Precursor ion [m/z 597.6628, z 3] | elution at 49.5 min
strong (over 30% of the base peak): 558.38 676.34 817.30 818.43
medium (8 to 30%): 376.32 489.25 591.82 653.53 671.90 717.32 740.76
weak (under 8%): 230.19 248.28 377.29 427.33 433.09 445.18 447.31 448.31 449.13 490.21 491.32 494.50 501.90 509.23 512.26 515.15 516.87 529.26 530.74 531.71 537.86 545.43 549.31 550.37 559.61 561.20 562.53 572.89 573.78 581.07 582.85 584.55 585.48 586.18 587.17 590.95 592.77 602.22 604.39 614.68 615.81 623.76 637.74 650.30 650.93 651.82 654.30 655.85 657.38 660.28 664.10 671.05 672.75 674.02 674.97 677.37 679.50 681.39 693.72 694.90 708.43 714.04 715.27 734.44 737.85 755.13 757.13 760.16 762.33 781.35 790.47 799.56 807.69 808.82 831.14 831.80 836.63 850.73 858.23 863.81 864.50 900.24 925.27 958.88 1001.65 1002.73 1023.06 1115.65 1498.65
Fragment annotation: 376.32 is y1 | 489.25 is y2 | 490.21 is y2 M+1 | 558.38 is y7^2+ | 561.20 is b3 | 591.82 is precursor-H2O^3+ | 615.81 is y8^2+ | 651.82 is b9^2+ | 676.34 is b4 | 677.37 is b4 M+1 | 681.39 is y9^2+ | 708.43 is b10^2+ | 737.85 is y10^2+ | 790.47 is b5 | 1001.65 is y6 | 1115.65 is y7
Sequence: (tmt)-SIMDNFTEIIK(tmt) plus a sodium ion in place of a proton (+21.982 Da), site not determined
Conf.: 0.90
Alternatives: -
Species: Homo sapiens; Measured neutral mass: 1789.967 Da

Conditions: Sample from Homo sapiens. Sample conditions: material: cell line lysate. Cleavage enzyme: trypsin. The fragmentation method was CID, and the measurements were made on Orbitrap Fusion. Expect fragment mass errors of up to 0.5 m/z.